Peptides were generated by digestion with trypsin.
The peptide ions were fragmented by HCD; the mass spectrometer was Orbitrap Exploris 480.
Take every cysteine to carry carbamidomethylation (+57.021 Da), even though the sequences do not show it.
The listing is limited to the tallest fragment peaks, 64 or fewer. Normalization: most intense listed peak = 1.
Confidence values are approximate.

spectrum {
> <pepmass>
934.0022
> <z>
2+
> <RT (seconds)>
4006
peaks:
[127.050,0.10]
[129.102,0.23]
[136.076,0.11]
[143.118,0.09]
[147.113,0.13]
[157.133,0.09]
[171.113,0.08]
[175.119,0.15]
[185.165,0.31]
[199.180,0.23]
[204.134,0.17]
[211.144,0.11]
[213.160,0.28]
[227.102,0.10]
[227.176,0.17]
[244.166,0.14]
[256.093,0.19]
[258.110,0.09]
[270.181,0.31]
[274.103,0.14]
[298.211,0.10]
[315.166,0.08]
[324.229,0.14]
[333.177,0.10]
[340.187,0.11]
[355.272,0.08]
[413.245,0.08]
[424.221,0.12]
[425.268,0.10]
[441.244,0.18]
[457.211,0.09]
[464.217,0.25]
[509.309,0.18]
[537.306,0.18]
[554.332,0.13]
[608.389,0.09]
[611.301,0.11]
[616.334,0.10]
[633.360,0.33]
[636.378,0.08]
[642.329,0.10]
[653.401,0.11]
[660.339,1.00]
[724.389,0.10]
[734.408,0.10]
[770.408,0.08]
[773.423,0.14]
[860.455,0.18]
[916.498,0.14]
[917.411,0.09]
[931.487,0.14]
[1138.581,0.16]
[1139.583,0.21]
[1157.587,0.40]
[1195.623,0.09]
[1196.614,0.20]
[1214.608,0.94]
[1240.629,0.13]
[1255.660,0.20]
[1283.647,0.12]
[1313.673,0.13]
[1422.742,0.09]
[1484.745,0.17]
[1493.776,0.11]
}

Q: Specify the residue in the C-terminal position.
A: That is lysine (K).

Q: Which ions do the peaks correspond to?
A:
y6+ 660.339
y12+ 1214.608
y11+ 1157.587
b3+ 270.181
a2+ 185.165
b2+ 213.160
y4+ 464.217
y1-H2O+ 129.102
y11-H2O+ 1139.583
b6-NH3+ 537.306
y8+ 860.455
y2+ 204.134
y15+ 1484.745
y9+ 931.487
y7+ 773.423
b6+ 554.332
y13+ 1313.673
y1+ 147.113
internal LP 211.144
b7+ 653.401
internal PE 227.102
y3+ 333.177
y6-H2O+ 642.329
internal PVME 457.211
internal LG-CO 143.118
internal LG 171.113
y3-H2O+ 315.166

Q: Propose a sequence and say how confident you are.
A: VLGLGNVGPEASLPVMEGK 0.99

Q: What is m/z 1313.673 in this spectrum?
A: The annotation at m/z 1313.673 is y13+, which stands for the last 13 residues (VGPEASLPVMEGK), charge 1+.

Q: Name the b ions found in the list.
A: b2, b3, b6 and b7.

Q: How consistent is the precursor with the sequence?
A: The calculated value is m/z 934.0033, and the resulting error is -1.2 ppm.